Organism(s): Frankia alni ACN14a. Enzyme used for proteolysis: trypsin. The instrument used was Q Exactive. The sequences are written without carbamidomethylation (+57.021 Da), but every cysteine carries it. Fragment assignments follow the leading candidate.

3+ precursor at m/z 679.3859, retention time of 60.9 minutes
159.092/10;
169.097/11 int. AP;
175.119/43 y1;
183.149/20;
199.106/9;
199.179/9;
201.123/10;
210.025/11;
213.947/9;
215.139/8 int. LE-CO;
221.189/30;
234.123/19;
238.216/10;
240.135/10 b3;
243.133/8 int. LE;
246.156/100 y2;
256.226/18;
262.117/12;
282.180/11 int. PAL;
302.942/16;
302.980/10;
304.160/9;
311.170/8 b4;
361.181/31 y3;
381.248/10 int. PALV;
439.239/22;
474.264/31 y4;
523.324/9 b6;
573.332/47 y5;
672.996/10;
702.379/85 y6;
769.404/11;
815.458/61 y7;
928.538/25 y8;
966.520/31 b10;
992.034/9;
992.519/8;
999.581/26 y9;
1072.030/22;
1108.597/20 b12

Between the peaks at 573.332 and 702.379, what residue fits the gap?
The interval measures 129.047 and matches glutamate (E), residue mass 129.043.

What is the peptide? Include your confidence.
AAPALVVQDTAALLEVLDAR (0.99)

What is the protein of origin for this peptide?
Carboxymethylenebutenolidase (FRAAL0697, Q0RST8), residues 97 to 116.

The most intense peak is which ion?
The peak at m/z 246.156 belongs to y2, i.e. the last 2 residues (AR), charge 1+.

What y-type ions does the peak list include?
y1, y2, y3, y4, y5, y6, y7, y8 and y9.

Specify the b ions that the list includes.
b3, b4, b6, b10 and b12.